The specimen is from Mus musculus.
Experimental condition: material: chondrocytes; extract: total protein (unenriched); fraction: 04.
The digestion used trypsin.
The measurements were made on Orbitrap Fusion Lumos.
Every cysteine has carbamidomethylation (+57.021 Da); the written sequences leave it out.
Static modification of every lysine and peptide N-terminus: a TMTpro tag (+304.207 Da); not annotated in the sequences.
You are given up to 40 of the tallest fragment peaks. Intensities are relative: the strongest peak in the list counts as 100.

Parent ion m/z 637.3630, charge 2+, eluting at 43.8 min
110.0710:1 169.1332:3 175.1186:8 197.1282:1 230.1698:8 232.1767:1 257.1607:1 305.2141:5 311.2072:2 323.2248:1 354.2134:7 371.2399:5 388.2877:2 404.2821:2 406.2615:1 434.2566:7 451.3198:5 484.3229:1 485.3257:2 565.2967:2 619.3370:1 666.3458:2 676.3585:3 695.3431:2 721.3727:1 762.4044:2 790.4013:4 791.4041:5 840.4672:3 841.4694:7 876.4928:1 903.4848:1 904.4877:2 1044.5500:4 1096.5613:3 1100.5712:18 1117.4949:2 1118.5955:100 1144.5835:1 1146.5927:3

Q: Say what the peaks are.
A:
175.12	y1
257.16	y2-NH3
305.21	cleaved tag
354.21	y3-NH3
371.24	y3
406.26	a1
434.26	b1
484.32	y4
619.34	b3
676.36	b4
762.40	a5
790.40	b5
840.47	y8
903.48	b6

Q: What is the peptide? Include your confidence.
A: EGQGNLPVR (99%)

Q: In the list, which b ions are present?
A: b1, b3, b4, b5 and b6.